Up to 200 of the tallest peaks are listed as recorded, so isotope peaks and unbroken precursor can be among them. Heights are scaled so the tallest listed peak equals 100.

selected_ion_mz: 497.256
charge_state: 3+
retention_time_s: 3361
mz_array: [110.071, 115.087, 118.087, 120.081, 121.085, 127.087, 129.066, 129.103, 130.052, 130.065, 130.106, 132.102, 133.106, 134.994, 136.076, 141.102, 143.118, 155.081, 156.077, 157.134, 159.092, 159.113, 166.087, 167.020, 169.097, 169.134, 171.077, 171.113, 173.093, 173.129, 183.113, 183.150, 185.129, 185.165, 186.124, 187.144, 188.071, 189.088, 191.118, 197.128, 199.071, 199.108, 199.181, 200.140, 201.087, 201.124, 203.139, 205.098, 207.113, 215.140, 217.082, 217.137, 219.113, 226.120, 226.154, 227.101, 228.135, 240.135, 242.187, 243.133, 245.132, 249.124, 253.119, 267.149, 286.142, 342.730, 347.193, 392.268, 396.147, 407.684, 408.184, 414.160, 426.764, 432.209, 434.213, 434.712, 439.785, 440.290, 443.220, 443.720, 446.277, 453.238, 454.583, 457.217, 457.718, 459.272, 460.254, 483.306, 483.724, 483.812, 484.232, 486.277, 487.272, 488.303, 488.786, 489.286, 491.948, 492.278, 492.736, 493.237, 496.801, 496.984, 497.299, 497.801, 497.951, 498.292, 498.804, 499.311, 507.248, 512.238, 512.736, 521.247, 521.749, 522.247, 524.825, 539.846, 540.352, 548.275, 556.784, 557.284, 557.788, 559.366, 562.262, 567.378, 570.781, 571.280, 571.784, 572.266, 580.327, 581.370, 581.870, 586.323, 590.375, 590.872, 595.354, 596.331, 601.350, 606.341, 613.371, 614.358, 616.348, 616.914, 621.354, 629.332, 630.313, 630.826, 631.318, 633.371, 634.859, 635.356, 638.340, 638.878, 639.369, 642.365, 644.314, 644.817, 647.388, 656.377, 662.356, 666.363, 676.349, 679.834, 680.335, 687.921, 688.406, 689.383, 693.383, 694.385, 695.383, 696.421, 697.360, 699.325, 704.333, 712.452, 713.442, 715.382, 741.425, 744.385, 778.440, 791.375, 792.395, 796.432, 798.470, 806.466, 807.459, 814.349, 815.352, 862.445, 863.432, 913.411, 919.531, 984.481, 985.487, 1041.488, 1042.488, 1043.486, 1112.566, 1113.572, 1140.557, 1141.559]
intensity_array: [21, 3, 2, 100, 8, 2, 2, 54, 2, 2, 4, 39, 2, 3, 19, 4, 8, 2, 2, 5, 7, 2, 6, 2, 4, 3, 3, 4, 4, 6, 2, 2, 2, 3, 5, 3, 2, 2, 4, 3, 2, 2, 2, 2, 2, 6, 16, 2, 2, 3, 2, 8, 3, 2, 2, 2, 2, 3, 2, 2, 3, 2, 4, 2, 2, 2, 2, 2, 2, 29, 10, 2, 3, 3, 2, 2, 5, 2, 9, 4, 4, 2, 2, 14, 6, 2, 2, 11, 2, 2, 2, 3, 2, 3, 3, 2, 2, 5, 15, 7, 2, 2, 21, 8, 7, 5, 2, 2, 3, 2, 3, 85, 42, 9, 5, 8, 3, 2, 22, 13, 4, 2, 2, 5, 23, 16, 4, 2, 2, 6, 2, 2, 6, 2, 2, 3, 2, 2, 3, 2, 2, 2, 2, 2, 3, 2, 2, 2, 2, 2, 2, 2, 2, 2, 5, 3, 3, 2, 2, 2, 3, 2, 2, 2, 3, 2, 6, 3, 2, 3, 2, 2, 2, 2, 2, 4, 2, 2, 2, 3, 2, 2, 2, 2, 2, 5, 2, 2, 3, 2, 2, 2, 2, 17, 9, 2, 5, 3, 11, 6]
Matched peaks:
* 120.081 = immonium F
* 521.247 = b9++
* 521.749 = b9++ iso1
* 132.102 = y1
* 407.684 = b6++
* 570.781 = b10++
* 110.071 = immonium H
* 136.076 = immonium Y
* 1041.488 = b9
* 571.280 = b10++ iso1
* 203.139 = y2
* 492.736 = b8++
* 457.217 = b7++
* 1140.557 = b10
* 408.184 = b6++ iso1
* 522.247 = b9++ iso2
* 1042.488 = b9 iso1
* 143.118 = internal VA-CO
* 121.085 = immonium F iso1
* 493.237 = b8++ iso1
* 457.718 = b7++ iso1
* 1141.559 = b10 iso1
* 644.314 = b11++
* 1112.566 = a10
* 571.784 = b10++ iso2
* 171.113 = internal VA
* 191.118 = internal FA-CO
* 219.113 = internal FA
* 512.736 = b9-NH3++
* 644.817 = b11++ iso1
* 1113.572 = a10 iso1
* 185.129 = y2-H2O
* 680.335 = b12++ iso1
* 228.135 = internal VAG
* 1043.486 = b9 iso2
* 133.106 = y1 iso1
* 129.066 = internal AG
* 562.262 = b10-NH3++
* 434.213 = b3
* 512.238 = b9-H2O++
* 679.834 = b12++
* 286.142 = b4++
Best hit: YRNHQDVAGVFAL
Probability: 0.99
Modifications: none | Molecular formula: C67H100N20O19 | Backbone bonds with an ion: 9 of 12 | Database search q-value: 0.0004 | Taxon: Homo sapiens | Order taken from the database: Y1-N3, Q5-D6

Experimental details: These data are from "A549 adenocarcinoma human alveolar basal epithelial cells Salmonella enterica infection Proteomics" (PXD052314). Organisms in this study: Escherichia coli and Homo sapiens. Sample conditions: strain: A549; material: cells. Keep in mind that nobody digested this sample with a protease before measuring it. Data were collected with HCD fragmentation on Orbitrap Exploris 480.